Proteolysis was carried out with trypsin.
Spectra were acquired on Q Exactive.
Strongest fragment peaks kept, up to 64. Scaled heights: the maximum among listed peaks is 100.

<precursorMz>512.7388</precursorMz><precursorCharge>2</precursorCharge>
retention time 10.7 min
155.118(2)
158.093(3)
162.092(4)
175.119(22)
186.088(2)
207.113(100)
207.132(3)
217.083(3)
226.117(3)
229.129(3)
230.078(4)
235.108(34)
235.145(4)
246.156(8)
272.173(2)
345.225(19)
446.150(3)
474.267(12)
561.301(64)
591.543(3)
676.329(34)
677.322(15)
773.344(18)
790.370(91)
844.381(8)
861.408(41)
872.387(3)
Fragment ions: 158.093 is y1-NH3, 175.119 is y1, 186.088 is internal AN, 207.113 is a2, 217.083 is internal SE, 229.129 is y2-NH3, 230.078 is internal ND, 235.108 is b2, 246.156 is y2, 345.225 is y3, 446.150 is internal NDSE, 474.267 is y4, 561.301 is y5, 676.329 is y6, 773.344 is y7-NH3, 790.370 is y7, 844.381 is y8-NH3, 861.408 is y8
Possible identities:
1) YANDSEVAR (confidence 0.99)
Molecular formula: C42H65N13O17
Monoisotopic mass: 1023.4621 Da
Precursor mass error: +0.9 ppm
Matched intensity: 92%
Cleavages seen: 8 of 8
Precursor neutral mass: 1023.463 Da
Residues whose order the peaks leave open: none